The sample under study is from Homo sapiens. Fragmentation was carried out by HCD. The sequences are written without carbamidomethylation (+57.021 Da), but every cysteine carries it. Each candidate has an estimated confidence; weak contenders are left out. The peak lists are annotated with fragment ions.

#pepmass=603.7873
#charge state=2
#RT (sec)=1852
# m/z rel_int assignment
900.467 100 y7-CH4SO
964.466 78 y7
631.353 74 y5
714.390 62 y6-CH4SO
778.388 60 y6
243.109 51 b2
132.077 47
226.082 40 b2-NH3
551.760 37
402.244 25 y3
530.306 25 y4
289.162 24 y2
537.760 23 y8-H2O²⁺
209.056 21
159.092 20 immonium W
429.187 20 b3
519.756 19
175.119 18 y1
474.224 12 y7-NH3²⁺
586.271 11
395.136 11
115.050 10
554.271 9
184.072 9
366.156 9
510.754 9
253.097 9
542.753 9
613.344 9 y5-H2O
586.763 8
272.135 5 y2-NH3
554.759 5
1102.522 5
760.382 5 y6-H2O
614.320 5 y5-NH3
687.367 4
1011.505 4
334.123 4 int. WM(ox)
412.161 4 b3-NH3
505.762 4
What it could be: {"NQWM(ox)TQINR": 0.99}
Formula: C50H79N17O16S
Calculated monoisotopic mass: 1205.5611 Da
Matched intensity: 73%
Backbone bonds with an ion: 7 of 8
Order taken from the database: N1-Q2